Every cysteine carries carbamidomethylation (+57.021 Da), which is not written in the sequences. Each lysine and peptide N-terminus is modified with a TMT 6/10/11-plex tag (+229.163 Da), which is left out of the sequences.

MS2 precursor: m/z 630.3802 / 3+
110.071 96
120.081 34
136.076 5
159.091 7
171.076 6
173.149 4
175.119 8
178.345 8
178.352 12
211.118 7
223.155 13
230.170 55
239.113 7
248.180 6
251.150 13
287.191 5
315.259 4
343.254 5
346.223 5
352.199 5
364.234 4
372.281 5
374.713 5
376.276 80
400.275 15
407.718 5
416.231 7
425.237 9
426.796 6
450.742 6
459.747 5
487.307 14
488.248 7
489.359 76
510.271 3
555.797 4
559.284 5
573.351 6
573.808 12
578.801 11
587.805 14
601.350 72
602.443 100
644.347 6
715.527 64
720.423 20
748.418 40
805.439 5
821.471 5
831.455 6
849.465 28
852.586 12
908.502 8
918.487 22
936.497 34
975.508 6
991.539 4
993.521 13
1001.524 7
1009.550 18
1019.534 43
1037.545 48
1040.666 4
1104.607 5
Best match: GLSNFTSTHLLLK (0.99)
Modifications: only the fixed ones; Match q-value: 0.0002; Protein match: Methyl-CpG-binding domain protein 4 (MBD4, O95243); Position in protein: 203-215; Species: Homo sapiens; Measured neutral mass: 1888.119 Da; Order taken from the database: none
Marked peaks:
376.276,y1
489.359,y2
602.443,y3
715.527,y4
852.586,y5
426.796,y5(2+)
1040.666,y7
287.191,b1
400.275,b2
487.307,b3
601.350,b4
748.418,b5
849.465,b6
936.497,b7
1037.545,b8
587.805,b9(2+)
644.347,b10(2+)
831.455,b6-H2O
918.487,b7-H2O
1019.534,b8-H2O
578.801,b9-H2O(2+)
372.281,a2
573.351,a4
720.423,a5
821.471,a6
908.502,a7
1009.550,a8
211.118,int. TH-CO
223.155,int. HL-CO
239.113,int. TH
251.150,int. HL
352.199,int. THL
364.234,int. HLL
110.071,immonium H
120.081,immonium F
230.170,intact tag

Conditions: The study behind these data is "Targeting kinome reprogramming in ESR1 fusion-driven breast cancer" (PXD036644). The study's record names Homo sapiens and Mus musculus. The study profiles proteome, phosphoproteome and enriched kinome of estrogen receptor-positive breast cancer patient-derived xenograft tumors, including ESR1 fusion-driven models, to find kinase reprogramming that could be targeted. Tumors were compared in multiplexed TMT experiments with deep fractionation and by targeted kinobead assays. Recorded for this sample: material: patient-derived xenograft tumor; clinical group: ER-positive breast cancer; fraction: 05. The protease used was trypsin. Instrument used: LTQ Orbitrap. Fragmentation used: HCD.